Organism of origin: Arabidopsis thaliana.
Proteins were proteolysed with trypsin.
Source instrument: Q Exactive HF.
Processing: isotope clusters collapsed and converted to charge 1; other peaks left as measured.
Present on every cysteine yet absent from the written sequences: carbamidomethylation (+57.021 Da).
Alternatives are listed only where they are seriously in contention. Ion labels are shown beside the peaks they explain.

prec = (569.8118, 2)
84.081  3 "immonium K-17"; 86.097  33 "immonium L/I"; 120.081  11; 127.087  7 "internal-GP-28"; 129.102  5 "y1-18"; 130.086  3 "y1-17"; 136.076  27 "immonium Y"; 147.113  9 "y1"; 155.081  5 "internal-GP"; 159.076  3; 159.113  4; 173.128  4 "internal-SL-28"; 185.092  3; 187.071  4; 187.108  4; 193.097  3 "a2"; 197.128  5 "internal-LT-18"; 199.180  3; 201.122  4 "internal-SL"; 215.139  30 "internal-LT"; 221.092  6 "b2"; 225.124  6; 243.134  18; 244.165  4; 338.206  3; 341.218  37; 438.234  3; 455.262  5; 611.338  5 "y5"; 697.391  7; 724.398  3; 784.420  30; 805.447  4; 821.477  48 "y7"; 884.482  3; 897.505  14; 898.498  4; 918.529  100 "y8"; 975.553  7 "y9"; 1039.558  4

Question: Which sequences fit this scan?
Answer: YGPPLYSLTK (prob. 0.99)

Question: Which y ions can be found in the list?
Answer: y1, y5, y7, y8 and y9.